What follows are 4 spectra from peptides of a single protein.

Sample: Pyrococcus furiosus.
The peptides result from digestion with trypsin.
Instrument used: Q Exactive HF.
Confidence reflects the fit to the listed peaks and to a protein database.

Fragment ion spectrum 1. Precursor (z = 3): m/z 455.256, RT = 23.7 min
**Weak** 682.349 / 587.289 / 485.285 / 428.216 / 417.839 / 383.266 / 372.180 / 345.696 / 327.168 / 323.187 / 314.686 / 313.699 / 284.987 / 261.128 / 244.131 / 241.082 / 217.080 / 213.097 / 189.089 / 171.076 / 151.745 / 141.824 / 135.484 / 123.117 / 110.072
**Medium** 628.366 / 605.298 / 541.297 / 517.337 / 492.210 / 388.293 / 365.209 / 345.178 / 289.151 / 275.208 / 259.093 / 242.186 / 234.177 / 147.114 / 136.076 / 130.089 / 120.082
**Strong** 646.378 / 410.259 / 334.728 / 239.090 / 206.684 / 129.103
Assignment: TDKM[Oxidation]LLEELKK (99%)
Fragment annotation:
mz,ion
129.103,y(1)-H2O
147.114,y(1)
189.089,a(2)
217.080,b(2)
275.208,y(2)
314.686,y(5)-H2O²⁺
327.168,b(3)-H2O
345.178,b(3)
372.180,internal LEE
388.293,y(3)
428.216,b(4)-CH4SO
492.210,b(4)
517.337,y(4)
541.297,b(5)-CH4SO
587.289,b(5)-H2O
605.298,b(5)
628.366,y(5)-H2O
646.378,y(5)

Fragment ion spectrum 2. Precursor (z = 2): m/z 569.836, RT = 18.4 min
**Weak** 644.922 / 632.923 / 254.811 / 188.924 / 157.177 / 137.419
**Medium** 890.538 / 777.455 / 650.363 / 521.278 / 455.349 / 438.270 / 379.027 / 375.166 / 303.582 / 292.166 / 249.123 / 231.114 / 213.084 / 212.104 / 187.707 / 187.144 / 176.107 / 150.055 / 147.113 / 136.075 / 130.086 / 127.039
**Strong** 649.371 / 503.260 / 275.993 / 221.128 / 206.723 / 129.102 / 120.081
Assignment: FTIKPNYKK (99%)
Fragment annotation:
mz,ion
120.081,Imm-F
129.102,y(1)-H2O
130.086,y(1)-NH3
136.075,Imm-Y
147.113,y(1)
221.128,a(2)
231.114,b(2)-H2O
249.123,b(2)
375.166,internal PNY
438.270,y(3)
503.260,internal KPNY
649.371,y(5)
777.455,y(6)
890.538,y(7)

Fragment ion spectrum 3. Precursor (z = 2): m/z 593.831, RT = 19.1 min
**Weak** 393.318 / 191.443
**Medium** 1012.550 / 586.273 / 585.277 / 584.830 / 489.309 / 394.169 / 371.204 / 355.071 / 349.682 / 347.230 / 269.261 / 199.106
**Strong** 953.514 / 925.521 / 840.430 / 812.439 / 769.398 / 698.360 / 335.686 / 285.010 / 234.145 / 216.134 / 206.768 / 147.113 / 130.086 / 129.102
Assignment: NARENIAALSK (99%)
Fragment annotation:
mz,ion
129.102,y(1)-H2O
130.086,y(1)-NH3
147.113,y(1)
216.134,y(2)-H2O
234.145,y(2)
347.230,y(3)
349.682,b(6)²⁺
489.309,y(5)
584.830,precursor-H2O²⁺
585.277,b(5)
698.360,b(6)
769.398,b(7)
812.439,a(8)
840.430,b(8)
925.521,a(9)
953.514,b(9)

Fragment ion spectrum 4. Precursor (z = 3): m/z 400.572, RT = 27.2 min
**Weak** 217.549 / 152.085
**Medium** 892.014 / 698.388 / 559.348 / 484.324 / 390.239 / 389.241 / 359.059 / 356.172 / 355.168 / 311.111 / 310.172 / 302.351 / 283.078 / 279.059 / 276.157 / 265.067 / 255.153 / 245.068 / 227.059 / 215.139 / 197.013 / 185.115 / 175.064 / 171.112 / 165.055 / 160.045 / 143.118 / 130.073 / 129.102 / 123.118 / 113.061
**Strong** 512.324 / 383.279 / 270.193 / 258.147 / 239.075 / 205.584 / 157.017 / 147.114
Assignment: RLLEEGIIEK (99%)
Fragment annotation:
mz,ion
129.102,y(1)-H2O
147.114,y(1)
258.147,y(2)-H2O
270.193,b(2)
276.157,y(2)
383.279,b(3)
389.241,y(3)
484.324,a(4)
512.324,b(4)
559.348,y(5)
698.388,b(6)

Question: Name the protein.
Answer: Uncharacterized HTH-type transcriptional regulator PF0250 (PF0250, Q8U445).

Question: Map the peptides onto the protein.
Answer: TDKMLLEELKK (8-18), NARENIAALSK (19-29), RLLEEGIIEK (44-53), FTIKPNYKK (54-62).

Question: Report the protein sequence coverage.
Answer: The coverage comes to 41 of 150 residues, or 27%.